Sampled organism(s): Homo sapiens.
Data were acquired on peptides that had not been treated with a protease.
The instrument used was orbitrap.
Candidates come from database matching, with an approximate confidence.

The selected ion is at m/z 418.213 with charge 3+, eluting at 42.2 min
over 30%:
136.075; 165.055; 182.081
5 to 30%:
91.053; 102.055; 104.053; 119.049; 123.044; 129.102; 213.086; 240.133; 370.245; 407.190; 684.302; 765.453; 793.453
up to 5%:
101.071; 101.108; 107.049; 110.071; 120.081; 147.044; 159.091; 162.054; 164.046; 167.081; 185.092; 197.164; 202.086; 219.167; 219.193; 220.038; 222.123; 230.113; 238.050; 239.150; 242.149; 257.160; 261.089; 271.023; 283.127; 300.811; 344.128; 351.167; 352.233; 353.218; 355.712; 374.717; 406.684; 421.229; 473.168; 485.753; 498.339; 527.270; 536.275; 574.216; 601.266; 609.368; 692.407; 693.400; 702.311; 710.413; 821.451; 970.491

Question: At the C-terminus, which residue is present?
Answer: Y = tyrosine.

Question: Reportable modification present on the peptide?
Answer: No, none to report.

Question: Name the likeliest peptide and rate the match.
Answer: KQIKPDMETY
Assignment confidence: 99%
Close rivals: none found

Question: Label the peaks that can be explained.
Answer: {"136.075": "imm Y", "182.081": "y1", "213.086": "int. PD", "370.245": "b3", "104.053": "imm M", "240.133": "b2-NH3", "102.055": "imm E", "344.128": "int. PDM", "101.071": "imm Q", "239.150": "b2-H2O", "692.407": "b6-H2O", "710.413": "b6", "352.233": "b3-H2O", "353.218": "b3-NH3", "120.081": "b2-H2O 2+", "473.168": "int. PDME", "185.092": "int. PD-CO", "498.339": "b4", "261.089": "int. ME", "242.149": "int. QI", "574.216": "int. PDMET", "355.712": "b6 2+", "101.108": "a1", "283.127": "y2", "693.400": "b6-NH3", "257.160": "b2", "970.491": "b8", "527.270": "b9-H2O 2+", "485.753": "b8 2+", "536.275": "b9 2+", "421.229": "b7 2+"}